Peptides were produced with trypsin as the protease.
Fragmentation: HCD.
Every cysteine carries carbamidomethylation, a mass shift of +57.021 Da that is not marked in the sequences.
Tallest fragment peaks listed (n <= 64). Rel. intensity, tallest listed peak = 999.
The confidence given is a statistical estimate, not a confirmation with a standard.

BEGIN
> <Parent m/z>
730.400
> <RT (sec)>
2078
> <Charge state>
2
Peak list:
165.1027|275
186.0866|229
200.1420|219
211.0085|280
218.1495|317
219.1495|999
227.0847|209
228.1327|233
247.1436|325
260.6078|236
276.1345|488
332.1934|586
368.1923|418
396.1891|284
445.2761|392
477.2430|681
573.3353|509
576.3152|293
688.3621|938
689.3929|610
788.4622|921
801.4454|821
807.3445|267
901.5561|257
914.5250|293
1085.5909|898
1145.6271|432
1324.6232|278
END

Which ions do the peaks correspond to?
218.1495 [y2], 332.1934 [y3], 445.2761 [y4], 573.3353 [y5], 688.3621 [y6], 801.4454 [y7], 914.5250 [y8], 1085.5909 [y10], 247.1436 [b2], 219.1495 [a2], 186.0866 [QG internal], 228.1327 [NI internal], 276.1345 [FQ internal]

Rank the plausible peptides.
VFQGNILDQINAK
Confidence: 99%
Not ruled out: n/a

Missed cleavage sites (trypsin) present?
None.

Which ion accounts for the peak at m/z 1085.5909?
You are looking at y10 at m/z 1085.5909, which corresponds to the last 10 residues (GNILDQINAK), charge 1+.

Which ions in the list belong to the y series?
y2, y3, y4, y5, y6, y7, y8 and y10.